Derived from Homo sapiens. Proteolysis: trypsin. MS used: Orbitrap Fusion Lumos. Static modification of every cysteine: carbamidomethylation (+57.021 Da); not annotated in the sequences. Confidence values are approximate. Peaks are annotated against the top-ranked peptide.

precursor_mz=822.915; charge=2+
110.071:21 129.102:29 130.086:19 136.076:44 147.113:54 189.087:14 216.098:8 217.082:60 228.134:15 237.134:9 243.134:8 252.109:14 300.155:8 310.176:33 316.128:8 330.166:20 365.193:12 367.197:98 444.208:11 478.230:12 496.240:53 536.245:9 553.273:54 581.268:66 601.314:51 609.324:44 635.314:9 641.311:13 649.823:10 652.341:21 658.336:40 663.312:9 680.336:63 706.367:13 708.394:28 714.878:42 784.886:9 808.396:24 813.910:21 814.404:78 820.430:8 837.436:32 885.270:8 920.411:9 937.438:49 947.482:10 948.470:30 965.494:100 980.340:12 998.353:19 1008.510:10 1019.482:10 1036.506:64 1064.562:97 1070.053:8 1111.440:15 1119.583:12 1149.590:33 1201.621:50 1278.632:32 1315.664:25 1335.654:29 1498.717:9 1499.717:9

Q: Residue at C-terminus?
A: K, that is, lysine.

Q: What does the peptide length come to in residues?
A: 14 residues.

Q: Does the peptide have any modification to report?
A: Modifications to report: none.

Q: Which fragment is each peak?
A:
147.113  y1 +K
310.176  y2 +Y
367.197  y3 +G
496.240  y4 +E
609.324  y5 +L
708.394  y6 +V
837.436  y7 +E
965.494  y8 +Q
1064.562  y9 +V
1201.621  y10 +H
601.314  y10++
1315.664  y11 +N
658.336  y11++
714.878  y12++ +L
217.082  b2 +SE
330.166  b3 +L
444.208  b4 +N
581.268  b5 +H
680.336  b6 +V
808.396  b7 +Q
937.438  b8 +E
1036.506  b9 +V
1149.590  b10 +L
1278.632  b11 +E
1335.654  b12 +G
1498.717  b13 +Y
129.102  y1-H2O
130.086  y1-NH3
478.230  y4-H2O
947.482  y8-H2O
948.470  y8-NH3
649.823  y11-NH3++
706.367  y12-NH3++
663.312  b6-NH3
920.411  b8-NH3
1019.482  b9-NH3
189.087  a2
553.273  a5
652.341  a6
1008.510  a9
813.910  precursor-H2O++
814.404  precursor-NH3++
228.134  int. LN
237.134  int. HV
243.134  int. EL
252.109  int. NH
300.155  int. LEG
365.193  int. LNH
110.071  Imm-H
136.076  Imm-Y
1499.717  b13 M+1

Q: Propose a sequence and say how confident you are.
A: SELNHVQEVLEGYK (confident, 99%)

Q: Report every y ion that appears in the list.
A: y1, y2, y3, y4, y5, y6, y7, y8, y9, y10, y11 and y12.

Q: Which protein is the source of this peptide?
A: Keratin, type II cuticular Hb3 (KRT83, P78385), residues 183 to 196; the same sequence is also encoded elsewhere (other genes: 4).

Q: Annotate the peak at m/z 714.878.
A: m/z: 714.878 | Ion: y12++ | Description: the last 12 residues (LNHVQEVLEGYK), charge 2+